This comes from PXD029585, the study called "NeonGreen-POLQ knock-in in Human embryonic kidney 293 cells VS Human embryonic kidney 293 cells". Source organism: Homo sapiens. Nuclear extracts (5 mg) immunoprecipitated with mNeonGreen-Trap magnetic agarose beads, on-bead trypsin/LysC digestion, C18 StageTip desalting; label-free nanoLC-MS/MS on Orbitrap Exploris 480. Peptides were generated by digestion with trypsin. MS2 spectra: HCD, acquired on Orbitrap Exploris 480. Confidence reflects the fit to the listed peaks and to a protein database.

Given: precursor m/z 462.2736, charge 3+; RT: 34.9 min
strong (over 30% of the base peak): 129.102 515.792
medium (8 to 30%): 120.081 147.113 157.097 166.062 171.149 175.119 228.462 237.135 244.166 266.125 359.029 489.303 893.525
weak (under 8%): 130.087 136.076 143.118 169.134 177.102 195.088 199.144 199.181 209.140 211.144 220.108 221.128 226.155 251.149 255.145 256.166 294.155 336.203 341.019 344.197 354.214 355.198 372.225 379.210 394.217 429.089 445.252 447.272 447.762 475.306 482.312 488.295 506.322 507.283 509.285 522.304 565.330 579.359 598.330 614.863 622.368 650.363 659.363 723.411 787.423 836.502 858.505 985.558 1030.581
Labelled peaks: 147.113 y1; 244.166 y2; 372.225 y3; 509.285 y4; 255.145 y4^2; 622.368 y5; 723.411 y6; 836.502 y7; 893.525 y8; 1030.581 y9; 515.792 y9^2; 565.330 y10^2; 614.863 y11^2; 157.097 b2; 256.166 b3; 130.087 y1-17; 226.155 y2-18; 354.214 y3-18; 355.198 y3-17; 507.283 y9-17^2; 129.102 a2; 171.149 VV-28 internal; 195.088 HG internal; 199.144 VV internal; 209.140 VH-28 internal; 237.135 VH internal; 251.149 LH internal; 266.125 HQ internal; 294.155 VHG internal; 336.203 VVH internal; 379.210 LHQ internal
Putative peptide: GVVVHGLTLHQPK [near certain, 99%]
Formula: C63H105N19O16
Precursor mass error: +0.2 ppm
Backbone bonds with an ion: 11 of 12
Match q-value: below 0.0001
Measured neutral mass: 1383.799 Da
Residues the ladder does not order: G1-V2